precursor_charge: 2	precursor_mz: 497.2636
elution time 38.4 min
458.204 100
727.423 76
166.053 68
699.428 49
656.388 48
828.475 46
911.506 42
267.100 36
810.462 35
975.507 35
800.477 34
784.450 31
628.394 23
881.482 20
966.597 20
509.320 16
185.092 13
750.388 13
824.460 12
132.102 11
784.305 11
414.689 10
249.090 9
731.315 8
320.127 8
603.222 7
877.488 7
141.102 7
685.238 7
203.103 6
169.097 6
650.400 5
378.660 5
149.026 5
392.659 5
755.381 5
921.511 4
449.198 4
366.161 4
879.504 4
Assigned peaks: 166.053 -> y1 | 267.100 -> y2 | 169.097 -> b2 | 509.320 -> b5 | 656.388 -> b6 | 727.423 -> b7 | 828.475 -> b8 | 203.103 -> y2-CH4SO | 249.090 -> y2-H2O | 320.127 -> y3-H2O | 810.462 -> b8-H2O | 141.102 -> a2 | 628.394 -> a6 | 699.428 -> a7 | 800.477 -> a8
Putative peptide: APRLAFATM[+15.9949] (high, 99%)
Theoretical neutral mass: 992.5113 Da
Protein's organism: Homo sapiens
Observed mass: 992.513 Da

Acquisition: The sample under study is from Homo sapiens. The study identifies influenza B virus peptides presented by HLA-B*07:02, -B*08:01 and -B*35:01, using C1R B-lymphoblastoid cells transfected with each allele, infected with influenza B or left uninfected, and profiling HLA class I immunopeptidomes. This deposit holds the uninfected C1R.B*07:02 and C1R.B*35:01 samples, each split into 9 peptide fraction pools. Conditions of this sample: strain: C1R.B*07:02; material: B-lymphoblastoid cells; genotype: transfected with HLA-B*07:02; treatment: uninfected; extract: HLA class I peptides immunopurified with W6/32 antibody; fraction: pool 2. The peptides were not produced by a protease digestion step. Source instrument: Q Exactive.